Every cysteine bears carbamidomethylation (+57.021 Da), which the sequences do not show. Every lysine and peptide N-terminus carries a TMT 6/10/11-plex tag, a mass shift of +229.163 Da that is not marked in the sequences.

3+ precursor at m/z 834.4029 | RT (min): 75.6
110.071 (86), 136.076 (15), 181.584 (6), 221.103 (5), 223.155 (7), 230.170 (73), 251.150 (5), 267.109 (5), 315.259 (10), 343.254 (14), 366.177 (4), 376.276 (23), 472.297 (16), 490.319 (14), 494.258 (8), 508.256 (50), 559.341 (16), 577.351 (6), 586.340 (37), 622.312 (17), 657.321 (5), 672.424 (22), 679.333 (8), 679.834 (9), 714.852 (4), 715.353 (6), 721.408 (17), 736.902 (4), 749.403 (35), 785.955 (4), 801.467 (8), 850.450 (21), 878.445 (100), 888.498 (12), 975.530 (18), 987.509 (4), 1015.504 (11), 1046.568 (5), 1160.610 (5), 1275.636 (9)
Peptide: IENYEHIDNASSEIS[Phospho]NK
Probability correct: 99%
Modifications: phosphorylation on S15
Monoisotopic mass: 2500.1889 Da
Matched intensity: 95%
Bond coverage: 12 of 16
Observed mass: 2500.187 Da
Fragment assignments: y1+ at 376.276 | y2+ at 490.319 | y3+ at 657.321 | b1+ at 343.254 | b2+ at 472.297 | b3+ at 586.340 | b4+ at 749.403 | b5+ at 878.445 | b6+ at 1015.504 | b6++ at 508.256 | b8++ at 622.312 | b9++ at 679.333 | b10++ at 714.852 | y3-H3PO4+ at 559.341 | y4-H3PO4+ at 672.424 | y5-H3PO4+ at 801.467 | y6-H3PO4+ at 888.498 | y7-H3PO4+ at 975.530 | y8-H3PO4+ at 1046.568 | y9-H3PO4+ at 1160.610 | y10-H3PO4+ at 1275.636 | a1+ at 315.259 | a4+ at 721.408 | a5+ at 850.450 | a6+ at 987.509 | internal HI-CO at 223.155 | internal HI at 251.150 | internal EH at 267.109 | internal HID at 366.177 | immonium H at 110.071 | immonium Y at 136.076 | intact tag at 230.170 | b9++ iso1 at 679.834 | b10++ iso1 at 715.353

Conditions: organism=Plasmodium falciparum 3D7. Experimental condition: strain: 3D7 DiCre PP7-HA:loxP; material: schizonts (saponin-lysed parasite pellet); medium: RPMI 1640 with Albumax II in human erythrocytes; extract: SMOAC phosphopeptide enrichment, basic reversed-phase fractionation; tmt channels: vehicle (DMSO) vs rapamycin-induced PP7 disruption, 5 each; fraction: fraction 4. Protein cleavage by trypsin. Spectra from Orbitrap Eclipse, fragmentation method HCD.